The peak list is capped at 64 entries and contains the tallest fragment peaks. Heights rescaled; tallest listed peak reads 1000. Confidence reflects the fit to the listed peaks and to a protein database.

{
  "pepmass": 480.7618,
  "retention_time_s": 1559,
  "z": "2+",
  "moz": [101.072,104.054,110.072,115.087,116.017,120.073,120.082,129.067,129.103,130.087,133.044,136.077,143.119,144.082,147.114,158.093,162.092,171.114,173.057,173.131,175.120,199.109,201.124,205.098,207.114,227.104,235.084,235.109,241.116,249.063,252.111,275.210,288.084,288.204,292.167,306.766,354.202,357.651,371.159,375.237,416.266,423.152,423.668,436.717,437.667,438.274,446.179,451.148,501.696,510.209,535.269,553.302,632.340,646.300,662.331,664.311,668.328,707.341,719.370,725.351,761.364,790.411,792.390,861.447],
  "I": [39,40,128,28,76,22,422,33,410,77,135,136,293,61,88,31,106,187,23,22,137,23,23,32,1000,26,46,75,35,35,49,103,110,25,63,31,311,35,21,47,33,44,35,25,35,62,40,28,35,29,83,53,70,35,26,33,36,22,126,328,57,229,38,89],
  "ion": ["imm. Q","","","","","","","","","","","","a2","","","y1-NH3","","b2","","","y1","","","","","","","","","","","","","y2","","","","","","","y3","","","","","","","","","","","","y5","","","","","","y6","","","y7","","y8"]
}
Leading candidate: VAASSEQLR
ID confidence: 0.99
Modified residues: none; Chemical formula: C39H69N13O15; Intensity explained: 20%; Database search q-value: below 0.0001; Protein: Clathrin heavy chain (CHC1, A0A1D8PPS9); Observed mass: 959.509 Da; Order not fixed by the main ion series: S5-E6
Likely also present: SFGDDYKK, 2+, precursor 480.23. Ions: y1 147.114, b2 235.109, y2 275.210, y3 438.274, y4 553.302, y5 668.328, y6 725.351

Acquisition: Source organism: Candida albicans. Proteins were subjected to digestion with trypsin. Precursors were fragmented using HCD; instrument: LTQ Orbitrap Elite.